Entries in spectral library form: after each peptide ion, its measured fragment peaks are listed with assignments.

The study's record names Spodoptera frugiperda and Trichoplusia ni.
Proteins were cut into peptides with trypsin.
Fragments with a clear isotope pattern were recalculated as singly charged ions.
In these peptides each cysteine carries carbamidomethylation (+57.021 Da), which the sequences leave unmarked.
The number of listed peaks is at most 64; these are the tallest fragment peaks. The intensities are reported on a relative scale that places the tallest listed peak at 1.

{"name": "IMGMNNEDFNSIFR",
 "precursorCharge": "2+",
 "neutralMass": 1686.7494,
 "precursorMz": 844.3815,
 "peak_list": {"110.0716": 0.08, "113.0713": 0.16, "120.0810": [0.24, "imm. F"], "124.1123": 0.06, "129.1023": 0.12, "130.0863": 0.05, "136.0757": 0.10, "147.1130": 0.10, "158.0926": [0.06, "y1-17"], "159.0918": 0.09, "161.0744": [0.15, "internal MG-28"], "169.1335": 1.00, "172.1154": 0.05, "175.1190": [0.48, "y1"], "183.1129": [0.10, "internal SI-18"], "185.1286": 0.07, "187.0717": 0.06, "189.0694": [0.24, "internal MG"], "197.1281": 0.05, "200.1411": 0.08, "201.1234": [0.09, "internal SI"], "217.1369": [0.94, "a2"], "227.1750": 0.07, "229.0933": [0.08, "internal NN"], "244.0917": [0.06, "internal NE"], "245.1318": [0.30, "b2"], "246.0910": [0.08, "internal MN"], "255.1507": 0.07, "272.1770": 0.14, "274.1874": 0.08, "286.1401": 0.13, "297.1267": 0.06, "302.1533": [0.84, "b3"], "303.1124": [0.08, "internal GMN"], "305.1599": [0.10, "y2-17"], "322.1874": [0.40, "y2"], "334.1071": 0.05, "357.1974": 0.10, "399.2247": 0.10, "435.2720": [0.15, "y3"], "522.3040": [0.27, "y4"], "525.2800": 0.11, "619.3210": [0.06, "y5-17"], "636.3465": [0.30, "y5"], "766.3901": [0.06, "y6-17"], "783.4139": [0.81, "y6"], "875.4589": 0.08, "881.4191": [0.08, "y7-17"], "898.4417": [0.75, "y7"], "974.5296": 0.08, "1009.4713": [0.15, "y8-18"], "1027.4839": [0.43, "y8"], "1073.6003": 0.08, "1098.5145": 0.08, "1124.5007": [0.11, "y9-17"], "1141.5260": [0.45, "y9"], "1172.6730": 0.05, "1221.5262": 0.07, "1238.5494": [0.27, "y10-17"], "1243.7072": 0.05, "1255.5691": [0.62, "y10"], "1386.6222": [0.12, "y11"], "1426.6071": [0.18, "y12-17"], "1443.6310": [0.77, "y12"]}}
Posterior probability: 0.99